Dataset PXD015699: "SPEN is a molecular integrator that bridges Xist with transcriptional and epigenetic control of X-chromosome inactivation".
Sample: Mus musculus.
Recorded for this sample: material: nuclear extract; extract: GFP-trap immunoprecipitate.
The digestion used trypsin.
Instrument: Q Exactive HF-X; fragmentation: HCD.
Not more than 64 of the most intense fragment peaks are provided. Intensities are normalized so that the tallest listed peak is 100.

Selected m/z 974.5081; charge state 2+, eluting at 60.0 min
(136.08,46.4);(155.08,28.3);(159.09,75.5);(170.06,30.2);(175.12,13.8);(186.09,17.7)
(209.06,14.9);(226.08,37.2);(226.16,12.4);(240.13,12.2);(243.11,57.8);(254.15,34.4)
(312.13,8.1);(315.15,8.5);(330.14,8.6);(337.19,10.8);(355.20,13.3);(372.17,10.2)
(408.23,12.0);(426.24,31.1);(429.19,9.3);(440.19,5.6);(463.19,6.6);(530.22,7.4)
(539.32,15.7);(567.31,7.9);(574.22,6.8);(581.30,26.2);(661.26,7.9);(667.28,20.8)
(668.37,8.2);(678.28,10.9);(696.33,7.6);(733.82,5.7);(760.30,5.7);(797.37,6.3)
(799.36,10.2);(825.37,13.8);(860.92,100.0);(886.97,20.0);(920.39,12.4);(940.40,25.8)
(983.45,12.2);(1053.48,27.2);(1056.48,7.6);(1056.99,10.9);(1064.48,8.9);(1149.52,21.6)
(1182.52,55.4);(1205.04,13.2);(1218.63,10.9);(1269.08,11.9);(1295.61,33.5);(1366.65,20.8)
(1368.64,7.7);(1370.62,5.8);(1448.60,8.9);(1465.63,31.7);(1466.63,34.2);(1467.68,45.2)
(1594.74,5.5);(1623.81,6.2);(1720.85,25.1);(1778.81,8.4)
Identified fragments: 175.12: y1; 254.15: int VPG; 355.20: int PGVT; 426.24: int PGVTA; 539.32: int PGVTAI; 581.30: y5; 696.33: y6; 825.37: y7; 860.92: y16^2+; 940.40: y8; 1053.48: y9; 1182.52: y10; 1295.61: y11; 1366.65: y12; 1467.68: y13; 1623.81: y15; 1720.85: y16
Matches:
1. KVPGVTAIELDEDTGTFR (confidence 99%)
Modified residues: none | Precursor error: +3.5 ppm | Matched intensity: 40% | Cleavages seen: 12 of 17 | Protein: RNA-binding protein FXR1 (Fxr1, Q61584) | Species: Mus musculus | Measured neutral mass: 1947.002 Da